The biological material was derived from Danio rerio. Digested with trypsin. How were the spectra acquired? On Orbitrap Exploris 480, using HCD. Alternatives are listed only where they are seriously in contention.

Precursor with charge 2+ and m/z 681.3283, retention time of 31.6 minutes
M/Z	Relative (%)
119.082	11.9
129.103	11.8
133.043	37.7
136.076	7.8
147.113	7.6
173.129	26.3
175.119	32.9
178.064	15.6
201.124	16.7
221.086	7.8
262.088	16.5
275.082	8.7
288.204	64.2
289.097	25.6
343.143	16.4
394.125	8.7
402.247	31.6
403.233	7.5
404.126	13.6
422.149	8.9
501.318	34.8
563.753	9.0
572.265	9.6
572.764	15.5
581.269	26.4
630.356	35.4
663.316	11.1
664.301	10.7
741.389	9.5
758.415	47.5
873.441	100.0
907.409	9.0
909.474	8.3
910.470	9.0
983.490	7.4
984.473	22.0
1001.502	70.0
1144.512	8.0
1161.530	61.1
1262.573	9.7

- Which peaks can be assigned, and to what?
  175.119	y1
288.204	y2
402.247	y3
501.318	y4
630.356	y5
758.415	y6
873.441	y7
1001.502	y8
1161.530	y9
581.269	y9^2
1262.573	y10
201.124	b2
741.389	y6-17
983.490	y8-18
984.473	y8-17
1144.512	y9-17
572.265	y9-18^2
572.764	y9-17^2
343.143	b3-18
173.129	a2
262.088	internal TC[Carbamidomethyl]
289.097	internal C[Carbamidomethyl]Q
404.126	internal C[Carbamidomethyl]QD
133.043	immonium C(cam)

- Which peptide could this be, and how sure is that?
  VTC[Carbamidomethyl]QDQEVNIR - secure